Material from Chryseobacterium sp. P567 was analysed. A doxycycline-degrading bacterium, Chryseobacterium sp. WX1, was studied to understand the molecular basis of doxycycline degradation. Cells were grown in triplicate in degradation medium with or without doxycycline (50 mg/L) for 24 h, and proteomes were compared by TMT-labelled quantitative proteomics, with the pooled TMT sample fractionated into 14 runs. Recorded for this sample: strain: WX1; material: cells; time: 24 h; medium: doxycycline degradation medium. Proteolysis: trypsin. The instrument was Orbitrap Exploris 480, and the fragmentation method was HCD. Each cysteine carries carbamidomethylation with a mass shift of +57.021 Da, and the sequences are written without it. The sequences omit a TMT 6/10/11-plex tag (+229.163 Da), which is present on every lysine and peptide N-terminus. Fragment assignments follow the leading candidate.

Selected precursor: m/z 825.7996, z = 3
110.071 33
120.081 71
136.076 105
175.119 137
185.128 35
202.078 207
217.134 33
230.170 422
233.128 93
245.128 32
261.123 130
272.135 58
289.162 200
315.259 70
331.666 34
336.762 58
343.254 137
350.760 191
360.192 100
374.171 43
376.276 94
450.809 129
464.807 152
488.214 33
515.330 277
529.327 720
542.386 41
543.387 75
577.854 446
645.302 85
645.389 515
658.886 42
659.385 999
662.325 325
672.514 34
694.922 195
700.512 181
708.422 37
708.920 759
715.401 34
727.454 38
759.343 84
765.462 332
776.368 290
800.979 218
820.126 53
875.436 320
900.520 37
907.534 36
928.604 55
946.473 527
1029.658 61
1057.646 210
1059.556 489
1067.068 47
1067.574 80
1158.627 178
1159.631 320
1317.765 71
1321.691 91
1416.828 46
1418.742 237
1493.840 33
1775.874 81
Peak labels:
y1+ +R	175.119
y2+ +N	289.162
y5+ +PFE	662.325
y5++	331.666
y6+ +N	776.368
y7+ +V	875.436
y8+ +A	946.473
y9+ +I	1059.556
y10+ +V	1158.627
y11+ +Y	1321.691
y12+ +P	1418.742
y15+ +PME	1775.874
y16++ +K	1067.068
b1+ +I	343.254
b2+ +K	700.512
b2++	350.760
b4+ +PM	928.604
b4++	464.807
b5+ +E	1057.646
b5++	529.327
b6++ +P	577.854
b7+ +Y	1317.765
b7++	659.385
b8+ +V	1416.828
b8++	708.920
b9++ +I	765.462
b10++ +A	800.979
b12++ +VN	907.534
y2-NH3+	272.135
y5-NH3+	645.302
y6-NH3+	759.343
a1+	315.259
a2+	672.514
a5+	1029.658
precursor-NH3+++	820.126
internal IA	185.128
internal PF-CO	217.134
internal PY-CO	233.128
internal PF	245.128
internal PY	261.123
internal PYV	360.192
internal PFE	374.171
internal NPFE	488.214
internal KPME	715.401
immonium F	120.081
immonium Y	136.076
intact tag	230.170
y16++ isotope	1067.574
Suggested sequence: IKPMEPYVIAVNPFENR
Conf.: secure, 99%
Mods: only the fixed ones
Elemental formula: C109[13C]8H185N25[15N]2O29S
Precursor mass error: +0.3 ppm
Share of listed intensity explained: 81%
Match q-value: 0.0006
From protein: Lysophospholipid acyltransferase family protein (EU348_03975, A0A411DJ29)
Position in protein: 119-135
Neutral mass: 2474.377 Da
Order not shown by the fragments: P3-M4, P13-E15